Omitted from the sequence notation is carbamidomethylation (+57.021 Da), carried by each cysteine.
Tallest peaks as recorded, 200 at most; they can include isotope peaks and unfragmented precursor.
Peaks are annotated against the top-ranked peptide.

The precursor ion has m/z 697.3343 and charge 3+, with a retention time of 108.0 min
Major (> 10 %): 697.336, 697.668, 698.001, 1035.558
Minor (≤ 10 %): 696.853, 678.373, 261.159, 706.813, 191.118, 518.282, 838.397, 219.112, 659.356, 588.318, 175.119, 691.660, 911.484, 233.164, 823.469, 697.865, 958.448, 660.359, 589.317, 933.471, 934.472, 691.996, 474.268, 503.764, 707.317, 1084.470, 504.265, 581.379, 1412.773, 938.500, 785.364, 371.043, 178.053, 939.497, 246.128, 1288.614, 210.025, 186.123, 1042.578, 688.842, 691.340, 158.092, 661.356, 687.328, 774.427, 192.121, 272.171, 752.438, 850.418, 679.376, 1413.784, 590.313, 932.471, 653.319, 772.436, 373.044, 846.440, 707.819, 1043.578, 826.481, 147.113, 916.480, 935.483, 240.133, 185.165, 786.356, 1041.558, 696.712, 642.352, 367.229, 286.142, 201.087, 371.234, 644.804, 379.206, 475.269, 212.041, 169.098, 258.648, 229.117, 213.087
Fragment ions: 175.119: y1; 379.206: y3; 678.373: y5; 850.418: y7; 503.764: y8²⁺; 653.319: y11²⁺; 688.842: y12²⁺; 838.397: y15²⁺; 785.364: b8; 1084.470: b11; 706.813: b14²⁺; 958.448: b18²⁺; 158.092: y1-NH3; 1288.614: y11-NH3; 644.804: y11-NH3²⁺; 691.340: precursor-H2O³⁺; 691.660: precursor-NH3³⁺; 697.336: precursor³⁺; 240.133: AAP internal; 504.265: y8²⁺ isotope; 679.376: y5 isotope; 691.996: precursor-NH3³⁺ isotope; 697.668: precursor³⁺ isotope; 698.001: precursor³⁺ 2nd isotope; 707.317: b14²⁺ isotope; 707.819: b14²⁺ 2nd isotope
Candidate: SGNRNNAAPSDRGDWIGFR, probability 90%
Modified residues: none | Molecular formula: C87H132N32O29 | Calculated monoisotopic mass: 2088.9838 Da | Explained intensity: 66% | Bonds covered: 8 of 18 | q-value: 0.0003 | Source protein: PvdO (pvdO, Q9I185) | Organism: Pseudomonas aeruginosa | Stretches of unproven order: S1-R4, N5-A7, P9-D11, G13-D14, W15-I16, G17-F18
Another precursor seems to contribute: AFAEAGKPVGLICIAPAMAAK (3+, m/z 696.05): 147.113: y1; 219.112: b2; 588.318: y6; 659.356: y7; 772.436: y8; 932.471: y9

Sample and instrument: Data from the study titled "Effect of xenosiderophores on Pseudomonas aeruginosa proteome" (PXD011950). The sample under study is from Pseudomonas aeruginosa PAO1. Conditions of this sample: strain: PAO1; material: cell lysate; medium: iron-starvation medium. The proteins were cleaved with trypsin. Run on Q Exactive.